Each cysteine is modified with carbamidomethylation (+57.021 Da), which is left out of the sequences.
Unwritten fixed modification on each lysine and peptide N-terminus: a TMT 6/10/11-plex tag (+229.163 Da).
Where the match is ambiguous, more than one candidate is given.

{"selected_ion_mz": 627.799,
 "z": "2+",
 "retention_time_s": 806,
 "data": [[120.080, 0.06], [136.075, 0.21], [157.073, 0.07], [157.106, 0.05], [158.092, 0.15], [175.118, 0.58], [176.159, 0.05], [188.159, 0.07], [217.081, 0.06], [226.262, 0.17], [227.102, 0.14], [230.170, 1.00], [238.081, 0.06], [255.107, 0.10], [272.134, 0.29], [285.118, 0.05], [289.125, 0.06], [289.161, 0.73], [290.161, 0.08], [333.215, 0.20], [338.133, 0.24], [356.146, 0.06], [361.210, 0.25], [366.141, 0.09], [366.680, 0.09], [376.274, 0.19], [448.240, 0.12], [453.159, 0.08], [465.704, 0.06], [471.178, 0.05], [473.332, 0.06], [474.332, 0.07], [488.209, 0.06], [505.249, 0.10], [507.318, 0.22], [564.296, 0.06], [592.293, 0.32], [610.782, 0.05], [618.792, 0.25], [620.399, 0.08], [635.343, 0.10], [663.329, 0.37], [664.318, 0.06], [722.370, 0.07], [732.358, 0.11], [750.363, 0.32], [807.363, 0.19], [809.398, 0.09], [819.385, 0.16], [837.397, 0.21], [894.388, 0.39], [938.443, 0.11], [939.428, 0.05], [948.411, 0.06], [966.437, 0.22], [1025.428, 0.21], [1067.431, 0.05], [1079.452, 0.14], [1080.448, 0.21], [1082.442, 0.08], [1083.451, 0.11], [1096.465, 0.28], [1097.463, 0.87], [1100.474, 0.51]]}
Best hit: MSGSASSENR
Confidence: 0.99
Modifications: only the fixed ones
Calculated mass: 1253.5873 Da
Intensity explained: 55%
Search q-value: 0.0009
Peaks accounted for: whole tag at 230.170, y2 at 289.161, y1 at 175.118, y9 at 894.388, b5 at 663.329, b4 at 592.293, b6 at 750.363, y2-NH3 at 272.134, precursor-H2O 2+ at 618.792, b1 at 361.210, b8 at 966.437, b7 at 837.397, a1 at 333.215, y8 at 807.363, b7-H2O at 819.385, y1-NH3 at 158.092, b2 at 448.240, a8 at 938.443, b6-H2O at 732.358, a7 at 809.398, a6 at 722.370, int. SE at 217.081, a4 at 564.296, y4-NH3 at 488.209, y1-H2O at 157.106

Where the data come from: Sample origin: Homo sapiens. Sample conditions: strain: SaOS-2; material: osteosarcoma cells; tmt mix: MST4 overexpression and empty vector control, three replicates each. Protein cleavage by trypsin. MS instrument: Orbitrap Fusion | fragmentation: HCD.